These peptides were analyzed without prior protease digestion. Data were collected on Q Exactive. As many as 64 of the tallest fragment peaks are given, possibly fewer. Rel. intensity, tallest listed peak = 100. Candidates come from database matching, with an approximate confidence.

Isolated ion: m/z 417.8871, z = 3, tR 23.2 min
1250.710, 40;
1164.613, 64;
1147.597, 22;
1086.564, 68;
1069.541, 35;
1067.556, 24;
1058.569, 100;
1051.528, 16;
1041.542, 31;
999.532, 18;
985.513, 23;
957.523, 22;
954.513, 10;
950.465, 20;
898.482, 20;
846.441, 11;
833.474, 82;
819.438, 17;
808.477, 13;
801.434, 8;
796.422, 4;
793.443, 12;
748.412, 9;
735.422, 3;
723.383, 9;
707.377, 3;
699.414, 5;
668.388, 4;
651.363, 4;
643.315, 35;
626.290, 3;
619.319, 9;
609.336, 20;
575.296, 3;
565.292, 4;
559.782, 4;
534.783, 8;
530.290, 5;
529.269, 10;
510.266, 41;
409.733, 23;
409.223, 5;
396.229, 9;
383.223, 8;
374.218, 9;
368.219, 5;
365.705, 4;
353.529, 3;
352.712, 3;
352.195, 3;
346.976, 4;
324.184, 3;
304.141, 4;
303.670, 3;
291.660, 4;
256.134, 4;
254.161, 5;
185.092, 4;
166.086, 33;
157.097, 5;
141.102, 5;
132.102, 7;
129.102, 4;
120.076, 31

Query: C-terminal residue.
Phenylalanine (F)

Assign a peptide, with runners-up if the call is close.
SPRTSNVRSTF
Estimated probability: 99%

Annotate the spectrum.
| m/z | ion |
|---|---|
| 157.10 | a2+ |
| 166.09 | y1+ |
| 185.09 | b2+ |
| 254.16 | int. PR |
| 256.13 | b5-H2O++ |
| 510.27 | y4+ |
| 529.27 | b5+ |
| 534.78 | b10-H2O++ |
| 609.34 | y5+ |
| 626.29 | b6-NH3+ |
| 643.32 | b6+ |
| 723.38 | y6+ |
| 898.48 | b8+ |
| 957.52 | a9+ |
| 985.51 | b9+ |
| 1058.57 | a10+ |
| 1067.56 | y9+ |
| 1069.54 | b10-NH3+ |
| 1086.56 | b10+ |
| 1147.60 | y10-NH3+ |
| 1164.61 | y10+ |

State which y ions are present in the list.
y1, y4, y5, y6, y9 and y10.

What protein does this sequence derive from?
Protein FAM118B (FAM118B, Q9BPY3), residues 112 to 122.